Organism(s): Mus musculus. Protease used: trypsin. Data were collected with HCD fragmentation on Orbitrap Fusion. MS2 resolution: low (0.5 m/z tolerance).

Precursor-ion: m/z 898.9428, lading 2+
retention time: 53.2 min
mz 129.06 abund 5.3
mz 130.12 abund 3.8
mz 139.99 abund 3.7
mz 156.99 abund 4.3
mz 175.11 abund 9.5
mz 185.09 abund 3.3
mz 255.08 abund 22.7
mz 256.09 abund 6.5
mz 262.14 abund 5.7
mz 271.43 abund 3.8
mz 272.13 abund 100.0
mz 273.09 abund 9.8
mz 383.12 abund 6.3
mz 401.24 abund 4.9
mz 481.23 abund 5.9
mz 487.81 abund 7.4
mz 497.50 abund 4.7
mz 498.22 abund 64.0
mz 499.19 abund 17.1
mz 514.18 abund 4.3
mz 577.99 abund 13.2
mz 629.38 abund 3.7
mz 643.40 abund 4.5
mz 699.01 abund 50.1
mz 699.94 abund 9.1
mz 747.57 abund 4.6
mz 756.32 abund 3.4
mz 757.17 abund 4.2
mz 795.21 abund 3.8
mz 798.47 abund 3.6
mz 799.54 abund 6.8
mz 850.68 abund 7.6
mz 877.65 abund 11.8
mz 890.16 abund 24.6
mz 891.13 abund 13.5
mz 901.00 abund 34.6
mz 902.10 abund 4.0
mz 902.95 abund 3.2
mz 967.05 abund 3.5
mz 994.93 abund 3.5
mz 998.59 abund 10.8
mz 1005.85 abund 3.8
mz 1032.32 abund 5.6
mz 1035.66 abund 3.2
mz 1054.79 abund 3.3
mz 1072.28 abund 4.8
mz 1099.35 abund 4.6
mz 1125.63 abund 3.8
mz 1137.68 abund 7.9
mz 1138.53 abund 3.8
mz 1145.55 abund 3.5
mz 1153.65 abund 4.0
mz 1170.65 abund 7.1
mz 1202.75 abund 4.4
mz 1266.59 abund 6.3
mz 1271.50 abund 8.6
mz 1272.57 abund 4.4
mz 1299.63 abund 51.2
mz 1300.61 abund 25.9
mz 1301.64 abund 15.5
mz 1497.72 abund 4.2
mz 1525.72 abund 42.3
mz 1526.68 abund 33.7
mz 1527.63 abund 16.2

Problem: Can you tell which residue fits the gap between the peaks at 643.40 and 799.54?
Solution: Gap: 156.14 | Match: arginine (R) | Residue mass: 156.10

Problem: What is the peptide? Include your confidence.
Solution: (+42.01)-AATDLERVSNAEPEPR
Reliability: 99%

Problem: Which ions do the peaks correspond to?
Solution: 175.11 y1 +R, 272.13 y2 +P, 498.22 y4 +PE, 998.59 y9, 577.99 y10²⁺ +R, 756.32 y13²⁺ +DLE, 185.09 b2 +(+42.01)-AA, 514.18 b5 +TDL, 643.40 b6 +E, 799.54 b7 +R, 1170.65 b11, 1299.63 b12 +E, 1525.72 b14 +PE, 255.08 y2-NH3, 481.23 y4-NH3, 1266.59 y11-NH3, 1153.65 b11-NH3, 1497.72 a14, 699.01 y12²⁺ or b13²⁺, 890.16 precursor-H2O²⁺, 499.19 y4+i, 1300.61 b12+i, 1526.68 b14+i